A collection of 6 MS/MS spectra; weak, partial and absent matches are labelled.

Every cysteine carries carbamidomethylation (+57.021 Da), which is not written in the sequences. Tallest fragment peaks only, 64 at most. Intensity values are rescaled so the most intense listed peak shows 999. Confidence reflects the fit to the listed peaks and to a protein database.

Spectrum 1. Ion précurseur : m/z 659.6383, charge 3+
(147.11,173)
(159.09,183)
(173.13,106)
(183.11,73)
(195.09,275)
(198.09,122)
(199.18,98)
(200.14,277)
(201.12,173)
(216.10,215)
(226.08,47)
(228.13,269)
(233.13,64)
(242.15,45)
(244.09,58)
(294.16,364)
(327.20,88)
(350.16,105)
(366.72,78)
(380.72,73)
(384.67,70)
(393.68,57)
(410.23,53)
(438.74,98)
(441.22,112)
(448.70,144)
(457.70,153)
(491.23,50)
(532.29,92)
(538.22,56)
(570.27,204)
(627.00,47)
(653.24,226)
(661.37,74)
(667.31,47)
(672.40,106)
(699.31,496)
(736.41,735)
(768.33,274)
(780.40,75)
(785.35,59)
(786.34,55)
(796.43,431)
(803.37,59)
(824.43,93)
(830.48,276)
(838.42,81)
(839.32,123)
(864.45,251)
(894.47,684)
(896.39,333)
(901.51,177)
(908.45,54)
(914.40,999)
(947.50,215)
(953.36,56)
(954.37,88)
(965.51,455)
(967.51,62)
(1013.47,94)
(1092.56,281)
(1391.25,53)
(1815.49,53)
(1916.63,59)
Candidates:
1. HGSSSRSSSRYGQHGSGSR, low, 60%
Fragment annotation: b7 at 699.31; b2 at 195.09; b8-H2O at 768.33; b7++ at 350.16; b8-H2O++ at 384.67; y8 at 785.35; b8++ at 393.68; b8 at 786.34

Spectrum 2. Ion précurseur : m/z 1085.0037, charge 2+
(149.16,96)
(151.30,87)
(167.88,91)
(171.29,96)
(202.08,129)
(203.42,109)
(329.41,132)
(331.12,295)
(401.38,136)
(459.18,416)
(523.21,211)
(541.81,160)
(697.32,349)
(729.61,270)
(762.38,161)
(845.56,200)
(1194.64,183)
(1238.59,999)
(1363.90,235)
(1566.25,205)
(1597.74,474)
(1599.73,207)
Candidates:
1. NSEQIMEVGEELINDYASK, high, 90%
Modified residues: none; Chemical formula: C91H145N23O36S
Fragment annotation: y11 at 1238.59; y14 at 1597.74; b4 at 459.18; y6 at 697.32; b3 at 331.12; b2 at 202.08

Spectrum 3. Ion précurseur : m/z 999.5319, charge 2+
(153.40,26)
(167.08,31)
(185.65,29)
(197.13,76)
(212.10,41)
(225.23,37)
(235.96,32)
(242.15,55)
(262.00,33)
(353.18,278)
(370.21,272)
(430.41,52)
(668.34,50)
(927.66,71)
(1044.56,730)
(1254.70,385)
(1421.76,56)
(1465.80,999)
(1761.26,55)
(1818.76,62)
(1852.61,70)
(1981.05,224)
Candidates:
1. QLQYPNPLPTLSGAELEK, high, 90%
Modified residues: none; Chemical formula: C90H144N22O29
Fragment annotation: y14 at 1465.80; y10 at 1044.56; y12 at 1254.70; b3-NH3 at 353.18; b3 at 370.21; b2 at 242.15; int. PN at 212.10

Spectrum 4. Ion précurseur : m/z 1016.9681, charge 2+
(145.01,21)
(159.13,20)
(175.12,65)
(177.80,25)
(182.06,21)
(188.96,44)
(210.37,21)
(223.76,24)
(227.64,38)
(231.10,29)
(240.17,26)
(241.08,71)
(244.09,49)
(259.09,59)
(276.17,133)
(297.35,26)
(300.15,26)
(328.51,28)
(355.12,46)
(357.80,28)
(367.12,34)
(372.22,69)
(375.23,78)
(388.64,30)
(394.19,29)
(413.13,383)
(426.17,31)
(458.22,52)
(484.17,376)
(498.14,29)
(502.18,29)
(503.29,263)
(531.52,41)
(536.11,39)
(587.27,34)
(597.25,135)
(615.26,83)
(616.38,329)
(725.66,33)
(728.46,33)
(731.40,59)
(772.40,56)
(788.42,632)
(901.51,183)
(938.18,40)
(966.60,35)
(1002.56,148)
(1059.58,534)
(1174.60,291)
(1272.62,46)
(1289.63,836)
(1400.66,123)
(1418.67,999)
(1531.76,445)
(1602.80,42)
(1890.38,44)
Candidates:
1. EEGDALEDDGTLGDIQVTR, very high, 99%
Modified residues: none; Chemical formula: C82H133N23O37
Fragment annotation: y13 at 1418.67; y12 at 1289.63; y7 at 788.42; y10 at 1059.58; y14 at 1531.76; b4-H2O at 413.13; b5-H2O at 484.17; y5 at 616.38; y11 at 1174.60; y4 at 503.29; y8 at 901.51; y9 at 1002.56; b6-H2O at 597.25; y2 at 276.17; y13-H2O at 1400.66; b6 at 615.26; y3 at 375.23; b2-H2O at 241.08; y1 at 175.12; b2 at 259.09; y6 at 731.40; int. GDA at 244.09; y15 at 1602.80; a6 at 587.27; b5 at 502.18; a2 at 231.10; int. DAL at 300.15

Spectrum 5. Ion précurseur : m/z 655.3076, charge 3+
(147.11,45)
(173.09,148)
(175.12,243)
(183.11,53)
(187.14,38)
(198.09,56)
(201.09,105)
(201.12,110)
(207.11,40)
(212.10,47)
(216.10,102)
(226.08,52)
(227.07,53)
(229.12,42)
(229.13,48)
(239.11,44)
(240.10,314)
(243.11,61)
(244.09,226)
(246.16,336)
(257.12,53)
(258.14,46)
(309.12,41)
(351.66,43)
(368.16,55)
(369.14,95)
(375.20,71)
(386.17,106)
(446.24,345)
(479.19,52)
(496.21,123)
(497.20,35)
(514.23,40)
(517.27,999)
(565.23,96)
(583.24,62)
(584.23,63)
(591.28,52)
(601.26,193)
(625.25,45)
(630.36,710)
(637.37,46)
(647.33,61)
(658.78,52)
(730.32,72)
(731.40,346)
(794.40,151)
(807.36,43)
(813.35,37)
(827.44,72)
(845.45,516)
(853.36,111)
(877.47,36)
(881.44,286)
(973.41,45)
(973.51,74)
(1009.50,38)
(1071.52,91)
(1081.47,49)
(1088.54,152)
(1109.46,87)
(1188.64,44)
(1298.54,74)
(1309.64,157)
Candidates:
1. QQEQSFQDQNTLAAEAR, very high, 99%
Modified residues: none; Chemical formula: C80H126N26O32
Fragment annotation: y5 at 517.27; y6 at 630.36; y8 at 845.45; y7 at 731.40; y4 at 446.24; y2 at 246.16; b2-NH3 at 240.10; y1 at 175.12; int. QD at 244.09; b5 at 601.26; y10 at 1088.54; int. AE-CO at 173.09; b4-H2O at 496.21; b3 at 386.17; int. AE at 201.09; int. QS at 216.10; b3-NH3 at 369.14; y10-NH3 at 1071.52; y9 at 973.51; b6-H2O at 730.32; y8-H2O at 827.44; y3 at 375.20; b5-NH3 at 584.23; b5-H2O at 583.24; int. QN at 243.11; int. QS-H2O at 198.09; b3-H2O at 368.16; b2 at 257.12; a2 at 229.13; b8-H2O at 973.41; b2-H2O at 239.11; b4 at 514.23; b4-NH3 at 497.20

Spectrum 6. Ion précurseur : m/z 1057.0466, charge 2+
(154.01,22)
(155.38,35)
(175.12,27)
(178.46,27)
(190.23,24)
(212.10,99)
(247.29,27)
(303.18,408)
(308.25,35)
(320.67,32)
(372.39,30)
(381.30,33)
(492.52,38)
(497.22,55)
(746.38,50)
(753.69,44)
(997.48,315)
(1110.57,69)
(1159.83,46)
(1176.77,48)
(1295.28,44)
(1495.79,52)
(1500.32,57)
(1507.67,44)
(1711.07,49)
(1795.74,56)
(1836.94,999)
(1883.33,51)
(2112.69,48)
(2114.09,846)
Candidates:
1. LYPNMTAVLLHNSQLDQR, high, 90%
Modified residues: none; Chemical formula: C92H149N27O28S
Fragment annotation: y16 at 1836.94; y2 at 303.18; y8 at 997.48; int. PN at 212.10; y9 at 1110.57; y6 at 746.38; y1 at 175.12

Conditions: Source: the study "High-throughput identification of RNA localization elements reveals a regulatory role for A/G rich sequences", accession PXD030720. Biological source: Mus musculus. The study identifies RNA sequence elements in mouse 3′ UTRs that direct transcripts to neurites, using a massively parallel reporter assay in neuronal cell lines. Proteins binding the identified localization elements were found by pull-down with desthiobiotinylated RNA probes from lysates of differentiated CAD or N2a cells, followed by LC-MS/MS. Peptides were generated by digestion with trypsin. For these measurements the instrument was Q Exactive HF. Peaks come from MaxQuant's processed lists, in which most multiply charged fragments are given as 1+.